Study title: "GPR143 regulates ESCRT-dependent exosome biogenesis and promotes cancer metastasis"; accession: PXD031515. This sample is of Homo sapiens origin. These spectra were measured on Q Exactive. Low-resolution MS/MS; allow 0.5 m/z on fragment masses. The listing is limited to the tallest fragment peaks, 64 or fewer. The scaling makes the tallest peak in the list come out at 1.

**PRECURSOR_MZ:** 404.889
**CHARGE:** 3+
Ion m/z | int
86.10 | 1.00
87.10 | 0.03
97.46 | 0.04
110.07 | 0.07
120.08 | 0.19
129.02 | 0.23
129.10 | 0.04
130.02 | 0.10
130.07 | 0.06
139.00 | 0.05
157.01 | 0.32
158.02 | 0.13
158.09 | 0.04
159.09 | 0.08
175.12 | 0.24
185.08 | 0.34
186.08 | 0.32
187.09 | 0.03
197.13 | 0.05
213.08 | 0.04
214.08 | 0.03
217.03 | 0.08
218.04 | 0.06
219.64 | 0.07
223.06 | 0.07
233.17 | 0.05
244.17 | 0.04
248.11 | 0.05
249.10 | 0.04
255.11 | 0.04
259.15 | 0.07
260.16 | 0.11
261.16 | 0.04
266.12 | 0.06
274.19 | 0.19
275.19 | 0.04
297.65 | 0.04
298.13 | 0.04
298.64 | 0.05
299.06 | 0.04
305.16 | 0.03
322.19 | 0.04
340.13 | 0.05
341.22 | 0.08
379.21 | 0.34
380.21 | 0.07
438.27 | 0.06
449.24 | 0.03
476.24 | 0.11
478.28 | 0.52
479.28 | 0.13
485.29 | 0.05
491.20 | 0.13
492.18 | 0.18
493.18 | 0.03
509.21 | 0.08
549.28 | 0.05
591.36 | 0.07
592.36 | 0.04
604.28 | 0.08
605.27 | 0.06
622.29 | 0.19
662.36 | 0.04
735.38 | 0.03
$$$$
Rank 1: [+42.0106]-KSLHNVLM[+15.9949]GR - very strong
Modified residues: acetylation on the N-terminus and oxidation on M8
Molecular formula: C51H89N17O15S
Calculated monoisotopic mass: 1211.6445 Da
Neutral mass: 1211.645 Da
Order not shown by the fragments: K1-S2, L3-N5, M8-G9
Assigned peaks:
175.12  y1
379.21  y3
492.18  y4
591.36  y5
478.28  y8++
622.29  b5
157.01  y1-H2O
491.20  b8++ or b4-NH3
86.10  imm. L/I
110.07  imm. H
380.21  y3 13C
493.18  y4 13C